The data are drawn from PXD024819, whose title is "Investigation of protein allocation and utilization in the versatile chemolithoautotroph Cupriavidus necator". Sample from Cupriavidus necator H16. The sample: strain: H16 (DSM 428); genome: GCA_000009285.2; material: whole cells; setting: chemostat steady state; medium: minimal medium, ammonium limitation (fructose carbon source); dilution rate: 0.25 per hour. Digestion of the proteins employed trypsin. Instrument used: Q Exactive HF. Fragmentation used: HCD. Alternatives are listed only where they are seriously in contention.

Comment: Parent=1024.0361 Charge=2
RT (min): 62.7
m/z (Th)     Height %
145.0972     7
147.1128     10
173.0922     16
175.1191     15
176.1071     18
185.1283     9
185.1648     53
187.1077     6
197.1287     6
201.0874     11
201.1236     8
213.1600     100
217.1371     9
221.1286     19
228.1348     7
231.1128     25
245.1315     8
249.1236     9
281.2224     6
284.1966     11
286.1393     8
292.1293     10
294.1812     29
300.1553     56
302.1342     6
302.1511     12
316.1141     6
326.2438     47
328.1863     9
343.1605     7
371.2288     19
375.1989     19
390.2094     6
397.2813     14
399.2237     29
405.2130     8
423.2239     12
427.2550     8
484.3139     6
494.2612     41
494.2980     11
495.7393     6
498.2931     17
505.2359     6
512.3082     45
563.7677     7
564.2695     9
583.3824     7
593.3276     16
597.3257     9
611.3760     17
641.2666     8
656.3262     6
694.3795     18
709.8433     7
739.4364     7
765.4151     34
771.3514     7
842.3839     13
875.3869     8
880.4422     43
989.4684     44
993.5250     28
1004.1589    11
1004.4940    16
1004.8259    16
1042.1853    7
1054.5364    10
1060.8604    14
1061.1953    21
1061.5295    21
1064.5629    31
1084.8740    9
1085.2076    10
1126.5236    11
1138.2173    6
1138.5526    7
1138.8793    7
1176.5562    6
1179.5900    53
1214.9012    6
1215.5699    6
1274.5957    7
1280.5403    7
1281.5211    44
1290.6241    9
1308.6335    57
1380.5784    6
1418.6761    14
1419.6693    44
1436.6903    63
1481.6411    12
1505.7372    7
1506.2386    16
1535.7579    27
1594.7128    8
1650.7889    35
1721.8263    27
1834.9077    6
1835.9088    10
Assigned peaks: 147.1128 [y1]; 294.1812 [y2]; 423.2239 [y3]; 494.2612 [y4]; 593.3276 [y5]; 694.3795 [y6]; 765.4151 [y7]; 880.4422 [y8]; 993.5250 [y9]; 1064.5629 [y10]; 1179.5900 [y11]; 1308.6335 [y12]; 1436.6903 [y13]; 1535.7579 [y14]; 1650.7889 [y15]; 1721.8263 [y16]; 1834.9077 [y17]; 213.1600 [b2]; 326.2438 [b3]; 397.2813 [b4]; 512.3082 [b5]; 611.3760 [b6]; 739.4364 [b7]; 1054.5364 [b10]; 405.2130 [y3-H2O]; 1290.6241 [y12-H2O]; 1418.6761 [y13-H2O]; 1419.6693 [y13-NH3]; 709.8433 [y13-H2O^2]; 494.2980 [b5-H2O]; 185.1648 [a2]; 484.3139 [a5]; 583.3824 [a6]; 145.0972 [int(AT-CO)]; 173.0922 [int(AT)]; 185.1283 [int(LA)]; 201.0874 [int(AE)]; 201.1236 [int(TV)]; 228.1348 [int(VQ)]; 284.1966 [int(VLA)]; 286.1393 [int(ADV)]; 300.1553 [int(LAD)]; 316.1141 [int(EDA)]; 343.1605 [int(DVQ)]; 399.2237 [int(VLAD)]; 1835.9088 [y17 13C]
Call: LVLADVQEDALDATVAEFK (confident, 99%)
PTMs: none; Share of listed intensity explained: 64%; Cleavages seen: 17 of 18; Protein: SDR family oxidoreductase (H16_A1536, Q0KBF3); Order not fixed by the main ion series: L1-V2